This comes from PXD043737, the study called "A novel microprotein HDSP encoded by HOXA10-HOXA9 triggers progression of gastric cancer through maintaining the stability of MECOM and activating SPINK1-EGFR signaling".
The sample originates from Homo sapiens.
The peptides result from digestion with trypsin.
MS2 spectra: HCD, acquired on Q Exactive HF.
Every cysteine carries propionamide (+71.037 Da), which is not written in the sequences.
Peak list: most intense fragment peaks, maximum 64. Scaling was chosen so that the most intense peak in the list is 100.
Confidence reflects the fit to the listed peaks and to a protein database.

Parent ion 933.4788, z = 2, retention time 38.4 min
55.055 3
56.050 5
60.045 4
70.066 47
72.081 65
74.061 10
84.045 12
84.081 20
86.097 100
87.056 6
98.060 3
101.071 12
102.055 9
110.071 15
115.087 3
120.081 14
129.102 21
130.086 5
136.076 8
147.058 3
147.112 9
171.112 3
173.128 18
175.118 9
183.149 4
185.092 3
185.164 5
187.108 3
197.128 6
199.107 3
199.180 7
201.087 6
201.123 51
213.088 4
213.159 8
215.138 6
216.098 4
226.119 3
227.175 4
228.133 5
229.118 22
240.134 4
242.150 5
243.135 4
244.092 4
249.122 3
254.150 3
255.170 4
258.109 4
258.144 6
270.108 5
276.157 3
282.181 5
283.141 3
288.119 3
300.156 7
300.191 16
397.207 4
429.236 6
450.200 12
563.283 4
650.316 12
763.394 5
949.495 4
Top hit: SLVEASSSGVSVLSLCEK [very high, 99%]
Theoretical neutral mass: 1864.9452 Da | Mass error: -1.2 ppm | Matched intensity: 66% | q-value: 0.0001 | Protein match: Proliferation-associated protein 2G4 (PA2G4, Q9UQ80) | Residues: 34-51 | Protein's organism: Homo sapiens
Ions assigned: 147.112 = y(1) +K, 276.157 = y(2) +E, 450.200 = y(3) +C, 563.283 = y(4) +L, 650.316 = y(5) +S, 763.394 = y(6) +L, 949.495 = y(8) +SV, 201.123 = b(2) +SL, 300.191 = b(3) +V, 429.236 = b(4) +E, 129.102 = y(1)-H2O, 130.086 = y(1)-NH3, 258.144 = y(2)-H2O, 282.181 = b(3)-H2O, 60.045 = a(1), 173.128 = a(2), 185.164 = internal LV-CO, 187.108 = internal VS, 201.087 = internal EA, 213.159 = internal LV, 229.118 = internal VE, 270.108 = internal EAS-H2O, 288.119 = internal EAS, 300.156 = internal VEA, 72.081 = immonium V, 84.045 = immonium E-H2O, 84.081 = immonium K-NH3, 86.097 = immonium L/I, 102.055 = immonium E